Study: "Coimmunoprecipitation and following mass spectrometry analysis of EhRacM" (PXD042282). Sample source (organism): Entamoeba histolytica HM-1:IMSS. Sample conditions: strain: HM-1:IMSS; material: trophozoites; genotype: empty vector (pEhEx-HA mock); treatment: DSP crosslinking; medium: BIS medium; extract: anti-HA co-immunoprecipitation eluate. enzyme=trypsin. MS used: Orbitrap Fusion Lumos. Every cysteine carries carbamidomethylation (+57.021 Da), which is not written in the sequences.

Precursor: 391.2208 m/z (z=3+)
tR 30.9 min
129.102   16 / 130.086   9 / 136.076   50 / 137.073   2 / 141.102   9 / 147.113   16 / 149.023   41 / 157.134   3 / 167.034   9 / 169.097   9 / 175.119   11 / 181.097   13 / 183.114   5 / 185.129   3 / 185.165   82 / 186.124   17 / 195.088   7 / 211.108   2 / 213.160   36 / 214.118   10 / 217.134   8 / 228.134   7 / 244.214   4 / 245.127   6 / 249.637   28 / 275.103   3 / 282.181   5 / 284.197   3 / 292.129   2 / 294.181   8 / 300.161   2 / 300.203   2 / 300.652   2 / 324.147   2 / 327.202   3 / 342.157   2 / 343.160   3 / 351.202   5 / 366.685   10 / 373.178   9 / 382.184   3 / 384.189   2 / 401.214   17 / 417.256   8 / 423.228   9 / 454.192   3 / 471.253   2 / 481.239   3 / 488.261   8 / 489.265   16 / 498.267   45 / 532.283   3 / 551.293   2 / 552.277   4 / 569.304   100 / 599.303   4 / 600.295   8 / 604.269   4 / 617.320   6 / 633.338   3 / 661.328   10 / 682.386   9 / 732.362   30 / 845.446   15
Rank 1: INVIAEDNRK (very strong)
Modifications: none; Chemical formula: C49H86N16O17; Calculated monoisotopic mass: 1170.6357 Da; Explained intensity: 18%; Backbone bonds with an ion: 7 of 9; Protein match: Actin, putative (EHI_008780, C4M0P2); Position in protein: 720-729; Precursor neutral mass: 1170.641 Da; Residues the ladder does not order: I1-N2, N8-R9
Assigned peaks: {"y6": 732.362, "y1-H2O": 129.102, "y1": 147.113, "y7": 845.446, "y5": 661.328, "y6^2": 366.685, "y1-NH3": 130.086, "y7^2": 423.228, "y3": 417.256, "b2": 228.134, "y4": 532.283, "b3": 327.202, "b2-NH3": 211.108}
Looks chimeric with: VIAPPER (2+), giving y1 175.119, b2 213.160, b3 284.197, y3 401.214, y4 498.267, y5 569.304, y6 682.386